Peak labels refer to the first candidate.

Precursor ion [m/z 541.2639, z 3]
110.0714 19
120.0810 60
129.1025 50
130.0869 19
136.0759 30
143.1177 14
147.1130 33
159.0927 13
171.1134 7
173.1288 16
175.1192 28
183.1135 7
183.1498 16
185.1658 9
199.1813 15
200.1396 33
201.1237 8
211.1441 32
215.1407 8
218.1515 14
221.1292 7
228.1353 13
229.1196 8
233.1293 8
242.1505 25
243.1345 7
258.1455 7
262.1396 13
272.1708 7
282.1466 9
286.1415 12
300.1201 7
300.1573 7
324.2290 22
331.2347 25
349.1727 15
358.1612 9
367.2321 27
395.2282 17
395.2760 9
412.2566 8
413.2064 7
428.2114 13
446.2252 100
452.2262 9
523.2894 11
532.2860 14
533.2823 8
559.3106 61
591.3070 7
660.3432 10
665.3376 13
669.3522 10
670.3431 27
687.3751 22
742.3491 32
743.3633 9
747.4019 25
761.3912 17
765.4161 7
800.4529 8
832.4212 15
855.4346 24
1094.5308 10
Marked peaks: 147.11 is y1 +K, 532.29 is y5, 660.34 is y6 +Q, 761.39 is y7 +T, 832.42 is y8 +A, 1094.53 is y10 +DF, 446.23 is y12^3 +LE, 286.14 is b3 +DGL, 129.10 is y1-H2O, 130.09 is y1-NH3, 258.15 is a3, 120.08 is immonium F
Proposed peptide: DGLLEDFATQGGDRK
Conf.: tentative
Also possible: DGILEDFATQGGDRK, tentative

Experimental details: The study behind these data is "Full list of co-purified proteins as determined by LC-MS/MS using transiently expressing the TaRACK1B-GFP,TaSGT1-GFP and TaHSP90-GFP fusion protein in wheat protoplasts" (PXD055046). The specimen is from Triticum aestivum. Recorded for this sample: material: protoplasts; genotype: transient expression of TaSGT1-GFP; treatment: bait TaSGT1-GFP; time: 16 h after transfection; extract: immunoprecipitation eluate. Proteolysis: trypsin. Which fragmentation method? HCD.